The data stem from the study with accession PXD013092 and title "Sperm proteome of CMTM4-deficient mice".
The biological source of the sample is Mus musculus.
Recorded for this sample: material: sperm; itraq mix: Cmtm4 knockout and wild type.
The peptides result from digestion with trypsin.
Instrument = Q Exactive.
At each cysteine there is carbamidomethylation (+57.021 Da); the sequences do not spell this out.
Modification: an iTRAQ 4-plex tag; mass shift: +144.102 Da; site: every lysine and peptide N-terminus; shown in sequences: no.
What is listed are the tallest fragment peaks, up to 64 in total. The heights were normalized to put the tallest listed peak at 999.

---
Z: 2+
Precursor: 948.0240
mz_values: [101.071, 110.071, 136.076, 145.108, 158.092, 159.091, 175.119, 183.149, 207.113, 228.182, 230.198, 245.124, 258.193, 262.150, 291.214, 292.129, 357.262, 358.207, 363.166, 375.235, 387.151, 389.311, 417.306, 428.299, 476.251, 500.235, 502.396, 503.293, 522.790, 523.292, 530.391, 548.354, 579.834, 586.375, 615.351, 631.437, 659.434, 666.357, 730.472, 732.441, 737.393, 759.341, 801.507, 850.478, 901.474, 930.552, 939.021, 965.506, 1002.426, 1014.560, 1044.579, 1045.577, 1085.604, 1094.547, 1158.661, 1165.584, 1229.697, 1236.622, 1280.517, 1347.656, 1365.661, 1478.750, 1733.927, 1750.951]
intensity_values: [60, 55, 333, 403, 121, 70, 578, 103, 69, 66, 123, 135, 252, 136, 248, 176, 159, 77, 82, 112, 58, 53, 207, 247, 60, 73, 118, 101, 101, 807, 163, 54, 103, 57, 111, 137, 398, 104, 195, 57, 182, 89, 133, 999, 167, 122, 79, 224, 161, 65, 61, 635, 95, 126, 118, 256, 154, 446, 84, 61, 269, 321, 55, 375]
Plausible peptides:
#1 KLEAAEDIAYQLSR: near certain, 99%
Modified residues: only the fixed ones
Precursor mass error: -3.6 ppm
Cleavages seen: 13 of 13
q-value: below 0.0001
Precursor neutral mass: 1894.033 Da
Stretches of unproven order: none
What each peak is: 101.071 immonium Q; 136.076 immonium Y; 145.108 tag ion; 158.092 y1-NH3; 175.119 y1; 245.124 y2-NH3; 262.150 y2; 292.129 int YQ; 358.207 y3-NH3; 363.166 int AYQ; 375.235 y3; 387.151 int AAED; 389.311 a1; 417.306 b1; 476.251 int IAYQ; 502.396 a2; 503.293 y4; 523.292 b7 2+; 530.391 b2; 579.834 b8 2+; 615.351 b9 2+; 631.437 a3; 659.434 b3; 666.357 y5; 730.472 b4; 737.393 y6; 801.507 b5; 850.478 y7; 930.552 b6; 939.021 precursor-H2O 2+; 965.506 y8; 1045.577 b7; 1094.547 y9; 1158.661 b8; 1165.584 y10; 1229.697 b9; 1236.622 y11; 1347.656 y12-H2O; 1365.661 y12; 1478.750 y13